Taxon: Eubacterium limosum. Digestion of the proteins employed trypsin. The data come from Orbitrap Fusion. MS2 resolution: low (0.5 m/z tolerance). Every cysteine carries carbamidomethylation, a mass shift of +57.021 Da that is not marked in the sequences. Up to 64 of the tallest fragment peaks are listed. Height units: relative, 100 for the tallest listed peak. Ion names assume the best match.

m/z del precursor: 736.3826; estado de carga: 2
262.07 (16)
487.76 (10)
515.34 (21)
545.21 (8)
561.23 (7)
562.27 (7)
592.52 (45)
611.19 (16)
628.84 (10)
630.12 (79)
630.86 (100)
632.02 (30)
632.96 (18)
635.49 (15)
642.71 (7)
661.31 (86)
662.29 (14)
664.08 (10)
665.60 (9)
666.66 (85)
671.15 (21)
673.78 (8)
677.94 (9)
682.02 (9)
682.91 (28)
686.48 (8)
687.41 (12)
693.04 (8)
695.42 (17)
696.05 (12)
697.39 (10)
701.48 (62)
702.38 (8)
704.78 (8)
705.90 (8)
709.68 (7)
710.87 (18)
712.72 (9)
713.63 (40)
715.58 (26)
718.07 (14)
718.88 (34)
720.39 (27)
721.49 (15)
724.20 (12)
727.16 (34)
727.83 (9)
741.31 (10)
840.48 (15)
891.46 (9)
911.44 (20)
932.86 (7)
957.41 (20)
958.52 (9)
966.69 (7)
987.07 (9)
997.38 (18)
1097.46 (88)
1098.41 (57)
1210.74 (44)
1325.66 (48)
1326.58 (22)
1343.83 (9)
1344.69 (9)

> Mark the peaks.
262.07 [y(2)], 515.34 [b(5)], 561.23 [y(5)], 635.49 [y(12)^2], 671.15 [y(13)^2], 724.20 [b(7)-NH3], 727.16 [precursor-H2O^2], 741.31 [b(7)], 840.48 [b(8)], 911.44 [b(9)], 957.41 [y(9)], 958.52 [y(9) M+1], 1097.46 [b(11)], 1098.41 [b(11) M+1], 1210.74 [b(12)], 1325.66 [b(13)], 1326.58 [b(13) M+1]

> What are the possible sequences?
MAGVRPEVAGEIDK - near certain, 99%

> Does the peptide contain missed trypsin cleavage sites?
Zero.